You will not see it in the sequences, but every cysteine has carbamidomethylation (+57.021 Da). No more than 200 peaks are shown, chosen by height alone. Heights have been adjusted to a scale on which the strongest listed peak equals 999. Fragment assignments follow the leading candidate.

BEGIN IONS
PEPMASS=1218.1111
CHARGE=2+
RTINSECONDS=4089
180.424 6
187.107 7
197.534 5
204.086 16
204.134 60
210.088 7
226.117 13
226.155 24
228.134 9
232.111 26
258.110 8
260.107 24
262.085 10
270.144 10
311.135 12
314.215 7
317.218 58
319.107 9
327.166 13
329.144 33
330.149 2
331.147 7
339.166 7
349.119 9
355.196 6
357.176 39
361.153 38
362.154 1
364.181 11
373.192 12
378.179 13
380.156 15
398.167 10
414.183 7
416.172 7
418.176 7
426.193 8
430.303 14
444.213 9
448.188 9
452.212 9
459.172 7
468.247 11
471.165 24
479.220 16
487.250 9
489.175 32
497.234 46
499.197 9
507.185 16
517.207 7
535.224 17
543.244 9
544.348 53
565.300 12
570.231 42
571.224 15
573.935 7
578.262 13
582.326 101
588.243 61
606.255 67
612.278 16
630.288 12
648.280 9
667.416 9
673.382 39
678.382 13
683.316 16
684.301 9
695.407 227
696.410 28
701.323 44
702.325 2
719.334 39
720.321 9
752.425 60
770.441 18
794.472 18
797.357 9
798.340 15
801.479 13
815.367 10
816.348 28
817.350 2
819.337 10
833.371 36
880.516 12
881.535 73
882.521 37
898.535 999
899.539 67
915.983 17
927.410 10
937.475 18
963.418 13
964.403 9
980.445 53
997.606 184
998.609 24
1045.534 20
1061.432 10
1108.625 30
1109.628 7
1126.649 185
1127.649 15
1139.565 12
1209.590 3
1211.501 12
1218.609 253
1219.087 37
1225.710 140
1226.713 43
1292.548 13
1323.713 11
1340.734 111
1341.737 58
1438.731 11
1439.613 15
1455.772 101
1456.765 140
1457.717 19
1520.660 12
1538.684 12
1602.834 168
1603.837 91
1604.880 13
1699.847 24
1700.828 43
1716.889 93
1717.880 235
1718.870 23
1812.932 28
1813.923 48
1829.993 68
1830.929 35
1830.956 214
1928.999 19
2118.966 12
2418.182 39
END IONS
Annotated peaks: y(2) +GK (204.134), y(3) +L (317.218), y(4) +L (430.303), y(5) +N (544.348), y(6) +E (673.382), y(7) +K (801.479), y(8) +P (898.535), y(9) +V (997.606), y(10) +E (1126.649), y(11) +V (1225.710), y(12) +D (1340.734), y(13) +D (1455.772), y(14) +F (1602.834), y(15) +N (1716.889), y(16) +L (1829.993), y(17) +V (1928.999), b(5) (507.185), b(6) +V (606.255), b(7) +L (719.334), b(8) +N (833.371), b(9) +F (980.445), b(19) (2118.966), y(2)-NH3 (187.107), y(8)-H2O (880.516), y(10)-H2O (1108.625), y(12)-NH3 (1323.713), y(13)-NH3 (1438.731), y(15)-NH3 (1699.847), y(16)-NH3 (1812.932), b(4)-H2O (329.144), b(5)-H2O (489.175), b(6)-H2O (588.243), b(7)-H2O (701.323), b(8)-H2O (815.367), b(8)-NH3 (816.348), b(9)-NH3 (963.418), b(12)-NH3 (1292.548), b(14)-NH3 (1520.660), a(6) (578.262), prec-NH3^2+ (1209.590), internal PK (226.155), internal LN (228.134), internal CV-CO (232.111), internal CV (260.107), internal TC (262.085), internal ENL-H2O (339.166), internal STC (349.119), internal PKE (355.196), internal ENL (357.176), internal TCV (361.153), internal CVL (373.192), internal STCV (448.188), internal DDVE (459.172), internal PKENL (582.326), internal PKENLL (695.407), b(4)-H2O isotope (330.149), internal TCV isotope (362.154), internal PKENLL isotope (696.410), b(7)-H2O isotope (702.325), b(8)-NH3 isotope (817.350), y(8) isotope (899.539), y(9) isotope (998.609), y(10)-H2O isotope (1109.628), y(10) isotope (1127.649), y(11) isotope (1226.713), y(12) isotope (1341.737), y(13) isotope (1456.765), y(14) isotope (1603.837), y(16)-NH3 isotope (1813.923)
Interpretation: ASSTCVLNFDDVEVPKENLLGK
Reliability: 0.99
Modifications: only the fixed ones
Chemical formula: C105H171N27O37S
Calculated mass: 2434.2050 Da
Error: +1.1 ppm
Cleavages seen: 16 of 21
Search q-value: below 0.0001
Taxon: Sordaria macrospora
Observed mass: 2434.208 Da

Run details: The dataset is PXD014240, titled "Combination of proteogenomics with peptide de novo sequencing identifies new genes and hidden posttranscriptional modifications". The biological material was derived from Sordaria macrospora. Recorded for this sample: strain: R19027 (wild type); genotype: wild type; genome: PRJNA391581; material: mycelium; time: 7 days; medium: BMM liquid medium; method: trypsin digestion, pH 8. The digest was prepared with trypsin.